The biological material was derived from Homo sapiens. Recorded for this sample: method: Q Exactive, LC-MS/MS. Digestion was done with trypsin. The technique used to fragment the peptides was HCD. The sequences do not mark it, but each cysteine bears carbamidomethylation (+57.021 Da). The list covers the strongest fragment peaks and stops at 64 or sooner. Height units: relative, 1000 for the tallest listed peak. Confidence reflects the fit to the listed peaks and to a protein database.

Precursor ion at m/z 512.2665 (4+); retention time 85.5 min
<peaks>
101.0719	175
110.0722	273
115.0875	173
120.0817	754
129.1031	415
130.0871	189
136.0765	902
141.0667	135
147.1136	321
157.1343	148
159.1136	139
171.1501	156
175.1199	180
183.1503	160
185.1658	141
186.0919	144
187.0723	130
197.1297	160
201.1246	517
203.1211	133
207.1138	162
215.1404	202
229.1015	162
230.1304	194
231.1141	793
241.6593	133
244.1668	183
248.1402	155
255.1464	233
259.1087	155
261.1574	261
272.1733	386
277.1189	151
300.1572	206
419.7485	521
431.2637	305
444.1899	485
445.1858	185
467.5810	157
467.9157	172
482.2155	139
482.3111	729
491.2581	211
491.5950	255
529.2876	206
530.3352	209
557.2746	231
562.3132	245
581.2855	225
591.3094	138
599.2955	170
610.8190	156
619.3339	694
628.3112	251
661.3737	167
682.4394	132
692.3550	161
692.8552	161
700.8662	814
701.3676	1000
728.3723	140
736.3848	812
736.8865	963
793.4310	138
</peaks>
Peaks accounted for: y1+ (175.1199) | y2+ (272.1733) | y4+ (482.3111) | y4++ (241.6593) | y9++ (562.3132) | y10++ (619.3339) | y11++ (700.8662) | y11+++ (467.5810) | y12++ (736.3848) | y12+++ (491.2581) | y2-NH3+ (255.1464) | y10-NH3++ (610.8190) | y11-NH3++ (692.3550) | b2-NH3+ (259.1087) | b4-H2O+ (444.1899) | b5-H2O+ (557.2746) | b6-H2O+ (628.3112) | a1+ (101.0719) | a2+ (248.1402) | internal AD (187.0723) | internal ADI (300.1572) | immonium H (110.0722) | immonium F (120.0817) | immonium Y (136.0765) | y11+++ isotope (467.9157) | y12+++ isotope (491.5950) | y11-NH3++ isotope (692.8552) | y11++ isotope (701.3676) | y12++ isotope (736.8865)
Proposed sequence: QFADIAYNYRHGQPIPR
Estimated confidence: fairly confident, 90%
Share of listed intensity explained: 59% | Bonds covered: 7 of 16 | Protein match: Phenylalanine-4-hydroxylase (PAH, P00439) | Taxon: Homo sapiens | Order not shown by the fragments: Q1-I5, Y9-Q13, P14-I15